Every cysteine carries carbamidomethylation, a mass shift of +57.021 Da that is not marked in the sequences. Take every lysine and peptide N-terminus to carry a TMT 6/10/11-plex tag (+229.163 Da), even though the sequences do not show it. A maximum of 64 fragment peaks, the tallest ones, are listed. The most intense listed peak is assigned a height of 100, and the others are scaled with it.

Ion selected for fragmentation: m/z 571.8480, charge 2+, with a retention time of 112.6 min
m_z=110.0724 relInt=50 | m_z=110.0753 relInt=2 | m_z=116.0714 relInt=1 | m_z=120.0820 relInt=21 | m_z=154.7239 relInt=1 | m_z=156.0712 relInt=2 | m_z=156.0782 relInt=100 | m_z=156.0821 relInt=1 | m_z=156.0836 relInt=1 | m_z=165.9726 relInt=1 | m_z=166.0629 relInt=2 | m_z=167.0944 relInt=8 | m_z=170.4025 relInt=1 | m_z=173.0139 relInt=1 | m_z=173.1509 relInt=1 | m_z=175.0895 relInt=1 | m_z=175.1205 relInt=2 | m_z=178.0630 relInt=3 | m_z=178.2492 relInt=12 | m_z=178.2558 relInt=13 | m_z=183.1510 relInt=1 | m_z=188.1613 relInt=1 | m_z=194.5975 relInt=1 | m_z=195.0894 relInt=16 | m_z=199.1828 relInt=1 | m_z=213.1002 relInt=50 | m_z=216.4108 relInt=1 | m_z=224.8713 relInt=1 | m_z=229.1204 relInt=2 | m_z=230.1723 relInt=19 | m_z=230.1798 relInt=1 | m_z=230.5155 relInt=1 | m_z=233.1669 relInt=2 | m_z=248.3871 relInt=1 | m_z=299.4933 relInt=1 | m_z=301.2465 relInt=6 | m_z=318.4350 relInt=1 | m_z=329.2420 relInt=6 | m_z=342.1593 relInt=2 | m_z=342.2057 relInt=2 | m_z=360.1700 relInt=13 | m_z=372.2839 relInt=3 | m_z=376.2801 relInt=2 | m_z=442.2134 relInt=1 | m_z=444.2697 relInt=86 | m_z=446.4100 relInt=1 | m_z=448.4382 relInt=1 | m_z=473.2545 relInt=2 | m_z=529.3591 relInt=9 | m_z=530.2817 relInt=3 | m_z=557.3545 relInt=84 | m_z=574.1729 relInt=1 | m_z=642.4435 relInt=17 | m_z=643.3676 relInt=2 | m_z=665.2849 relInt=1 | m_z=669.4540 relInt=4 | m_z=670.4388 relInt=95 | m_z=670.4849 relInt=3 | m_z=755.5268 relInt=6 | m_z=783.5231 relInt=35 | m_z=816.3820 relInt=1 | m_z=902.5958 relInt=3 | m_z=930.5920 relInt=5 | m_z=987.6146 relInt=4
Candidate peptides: {"VDLIIFGH": "99%"}
Elemental formula: C52[13C]4H88N11[15N]O13 | Theoretical neutral mass: 1141.6698 Da | Backbone bonds with an ion: 7 of 7 | Protein: Phosphoesterase (Dhaf_3036, B8FZZ8) | Residues: 106-113 | Termini: one end was not made by the enzyme
Identified fragments:
* 110.0724 = Imm-H
* 120.0820 = Imm-F
* 156.0782 = y1
* 195.0894 = y2-H2O
* 213.1002 = y2
* 229.1204 = int. DL
* 230.1723 = whole tag
* 301.2465 = a1
* 329.2420 = b1
* 342.1593 = y3-H2O
* 342.2057 = int. DLI
* 360.1700 = y3
* 444.2697 = b2
* 473.2545 = y4
* 529.3591 = a3
* 557.3545 = b3
* 642.4435 = a4
* 670.4388 = b4
* 755.5268 = a5
* 783.5231 = b5
* 902.5958 = a6
* 930.5920 = b6
* 987.6146 = b7

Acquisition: Species of origin: Desulfitobacterium hafniense DCB-2. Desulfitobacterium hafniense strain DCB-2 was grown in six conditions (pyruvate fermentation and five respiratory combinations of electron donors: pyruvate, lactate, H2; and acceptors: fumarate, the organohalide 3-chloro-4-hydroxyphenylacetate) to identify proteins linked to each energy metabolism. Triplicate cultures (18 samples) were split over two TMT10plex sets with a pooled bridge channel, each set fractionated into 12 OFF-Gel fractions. Experimental condition: strain: DCB-2; material: cells; extract: OFF-Gel peptide fraction; fraction: 05. The protease here was trypsin. Fragmentation by HCD; spectra measured on Orbitrap Fusion Lumos.